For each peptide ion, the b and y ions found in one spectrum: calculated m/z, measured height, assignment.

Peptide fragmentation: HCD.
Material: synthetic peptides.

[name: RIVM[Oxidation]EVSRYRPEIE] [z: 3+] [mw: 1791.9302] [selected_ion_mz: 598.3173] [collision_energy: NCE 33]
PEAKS
148.060 -> I=47 [y1]
258.652 -> I=7 [b4++]
261.145 -> I=17 [y2]
270.192 -> I=3 [b2]
323.173 -> I=7 [b5++]
369.261 -> I=8 [b3]
372.707 -> I=2 [b6++]
416.223 -> I=2 [b7++]
481.756 -> I=6 [y7++]
487.240 -> I=13 [y4]
494.274 -> I=10 [b8++]
516.296 -> I=8 [b4]
525.272 -> I=4 [y8++]
574.807 -> I=100 [y9++]
575.805 -> I=8 [b9++]
639.328 -> I=7 [y10++]
643.341 -> I=7 [y5]
645.339 -> I=59 [b5]
653.856 -> I=8 [b10++]
744.407 -> I=11 [b6]
762.380 -> I=9 [y12++]
806.404 -> I=18 [y6]
818.922 -> I=7 [y13++]

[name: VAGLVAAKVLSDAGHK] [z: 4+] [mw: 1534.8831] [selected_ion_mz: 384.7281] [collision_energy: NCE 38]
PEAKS
142.589 -> I=2 [y2++]
147.113 -> I=18 [y1]
171.113 -> I=100 [b2]
206.619 -> I=7 [y4++]
228.134 -> I=35 [b3]
264.132 -> I=1 [y5++]
284.172 -> I=47 [y2]
341.193 -> I=31 [y3]
399.231 -> I=2 [y12+++]
412.230 -> I=63 [y4]
413.725 -> I=2 [y8++]
440.287 -> I=3 [b5]
477.772 -> I=11 [y9++]
511.324 -> I=2 [b6]
513.291 -> I=7 [y10++]
527.257 -> I=21 [y5]
548.809 -> I=8 [y11++]
598.356 -> I=5 [b13++]
614.289 -> I=51 [y6]
710.456 -> I=3 [b8]
727.373 -> I=68 [y7]
826.442 -> I=55 [y8]
954.537 -> I=9 [y9]
1025.574 -> I=5 [y10]
1096.611 -> I=3 [y11]

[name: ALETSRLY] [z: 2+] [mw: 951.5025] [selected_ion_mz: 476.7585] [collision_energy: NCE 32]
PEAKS
182.081 -> I=15 [y1]
185.128 -> I=24 [b2]
295.165 -> I=3 [y2]
314.171 -> I=1 [b3]
451.266 -> I=2 [y3]
538.298 -> I=14 [y4]
639.346 -> I=53 [y5]
658.352 -> I=3 [b6]
768.389 -> I=100 [y6]
881.473 -> I=4 [y7]

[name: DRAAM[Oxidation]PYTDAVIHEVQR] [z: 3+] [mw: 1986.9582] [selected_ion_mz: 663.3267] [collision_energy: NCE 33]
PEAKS
175.119 -> I=16 [y1]
272.135 -> I=2 [b2]
281.126 -> I=12 [b5++]
303.178 -> I=6 [y2]
329.652 -> I=7 [b6++]
334.677 -> I=55 [y5++]
391.219 -> I=28 [y6++]
402.246 -> I=16 [y3]
411.184 -> I=11 [b7++]
414.210 -> I=10 [b4]
440.754 -> I=9 [y7++]
461.708 -> I=10 [b8++]
476.272 -> I=17 [y8++]
519.221 -> I=11 [b9++]
531.289 -> I=52 [y4]
554.740 -> I=20 [b10++]
561.245 -> I=68 [b5]
584.309 -> I=4 [y10++]
668.347 -> I=100 [y5]
714.367 -> I=4 [y12++]
729.346 -> I=4 [b13++]
781.432 -> I=66 [y6]
793.867 -> I=4 [b14++]
821.361 -> I=4 [b7]
880.500 -> I=17 [y7]
951.537 -> I=11 [y8]
1037.436 -> I=26 [b9]
1066.564 -> I=18 [y9]
1108.473 -> I=26 [b10]
1167.612 -> I=15 [y10]
1207.541 -> I=20 [b11]
1320.625 -> I=6 [b12]